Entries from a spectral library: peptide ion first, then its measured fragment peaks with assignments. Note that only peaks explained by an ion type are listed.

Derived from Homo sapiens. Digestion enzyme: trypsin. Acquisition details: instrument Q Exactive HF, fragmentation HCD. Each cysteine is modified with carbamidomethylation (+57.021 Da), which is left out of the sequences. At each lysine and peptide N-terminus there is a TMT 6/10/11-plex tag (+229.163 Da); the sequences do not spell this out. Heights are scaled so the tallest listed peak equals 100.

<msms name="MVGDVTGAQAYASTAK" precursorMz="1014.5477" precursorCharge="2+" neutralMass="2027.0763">
<peak_mz>136.076 200.103 207.113 230.170 235.108 257.124 272.124 333.215 358.172 361.210 376.276 432.284 447.313 460.279 517.301 548.361 632.328 635.393 703.400 706.430 731.396 804.449 814.433 832.443 869.493 871.454 889.465 932.506 940.530 960.502 1051.562 1060.564 1068.589 1088.560 1139.626 1159.598 1196.648 1297.693 1322.665 1323.666 1393.701 1396.768 1568.811 1667.883</peak_mz>
<abundance>5 3 2 100 3 2 4 28 3 51 29 8 17 19 8 13 87 20 5 19 16 2 3 9 12 2 14 6 10 12 3 2 4 15 2 10 4 4 3 4 3 3 2 2</abundance>
<ann>"Imm-Y" "int. AQ" "int. AY-CO" "whole tag" "int. AY" "int. GAQ" "int. VGD" "a1" "int. TGAQ" "b1" "y1" "a2" "y2" "b2" "b3" "y3" "b4" "y4" "a5" "y5" "b5" "a6" "b6-H2O" "b6" "y6" "b7-H2O" "b7" "a8" "y7" "b8" "y8-NH3" "a9" "y8" "b9" "y9" "b10" "y10" "y11" "b11" "b11 M+1" "b12" "y12" "y14" "y15"</ann>
</msms>
Certainty: high, 99%